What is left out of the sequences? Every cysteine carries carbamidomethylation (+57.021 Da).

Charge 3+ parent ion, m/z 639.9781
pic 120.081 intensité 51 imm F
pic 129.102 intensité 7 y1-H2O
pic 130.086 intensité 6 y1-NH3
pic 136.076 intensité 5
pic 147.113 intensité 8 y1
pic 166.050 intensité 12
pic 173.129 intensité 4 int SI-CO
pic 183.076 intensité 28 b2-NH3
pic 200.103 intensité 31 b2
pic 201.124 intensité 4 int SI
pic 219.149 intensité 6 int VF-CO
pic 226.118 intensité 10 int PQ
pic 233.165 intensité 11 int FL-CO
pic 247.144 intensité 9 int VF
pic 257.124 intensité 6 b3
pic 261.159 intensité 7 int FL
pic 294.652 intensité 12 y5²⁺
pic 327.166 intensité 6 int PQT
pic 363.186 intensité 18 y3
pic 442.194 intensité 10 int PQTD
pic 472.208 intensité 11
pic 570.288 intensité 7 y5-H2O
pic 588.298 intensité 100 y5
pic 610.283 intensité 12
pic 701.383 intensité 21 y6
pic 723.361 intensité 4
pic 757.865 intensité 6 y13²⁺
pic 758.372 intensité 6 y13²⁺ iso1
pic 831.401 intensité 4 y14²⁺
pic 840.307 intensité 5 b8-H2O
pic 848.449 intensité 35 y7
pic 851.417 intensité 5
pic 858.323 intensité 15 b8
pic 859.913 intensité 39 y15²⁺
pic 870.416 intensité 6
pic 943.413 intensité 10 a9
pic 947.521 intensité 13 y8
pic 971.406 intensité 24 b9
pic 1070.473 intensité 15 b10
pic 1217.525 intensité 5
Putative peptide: AQGFTEDSIVFLPQTDK and a sodium ion in place of a proton (+21.982 Da), position not fixed by the fragments, 90%
Neutral mass: 1916.912 Da

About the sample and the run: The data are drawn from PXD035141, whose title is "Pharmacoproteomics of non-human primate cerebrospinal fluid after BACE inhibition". Organism of origin: Macaca mulatta. Experimental condition: material: cerebrospinal fluid. Peptides were generated by digestion with trypsin. Instrument and fragmentation method: Q Exactive, HCD.